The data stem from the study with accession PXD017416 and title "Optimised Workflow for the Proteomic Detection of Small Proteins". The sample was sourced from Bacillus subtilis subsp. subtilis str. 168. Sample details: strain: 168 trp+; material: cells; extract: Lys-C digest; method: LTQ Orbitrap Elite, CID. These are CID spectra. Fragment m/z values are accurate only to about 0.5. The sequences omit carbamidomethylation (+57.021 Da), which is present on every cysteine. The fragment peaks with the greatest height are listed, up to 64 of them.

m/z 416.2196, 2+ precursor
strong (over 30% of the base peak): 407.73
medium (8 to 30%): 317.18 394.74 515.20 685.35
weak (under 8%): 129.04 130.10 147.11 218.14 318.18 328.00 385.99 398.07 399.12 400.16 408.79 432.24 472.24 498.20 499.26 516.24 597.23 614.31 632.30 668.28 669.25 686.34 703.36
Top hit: (+43.01)-RAEDVAK
P(correct): 0.90
Could also be: nothing close
Intensity explained: 32% | Cleavages seen: 3 of 6 | Species: Bacillus subtilis | Neutral mass: 830.425 Da | Residues whose order the peaks leave open: R1-D4
Fragment ions:
147.11,y1
218.14,y2
317.18,y3
515.20,b4
685.35,b6
129.04,y1-H2O
498.20,b4-NH3
668.28,b6-NH3
499.26,b4-NH3 M+1
516.24,b4 M+1
669.25,b6-NH3 M+1
686.34,b6 M+1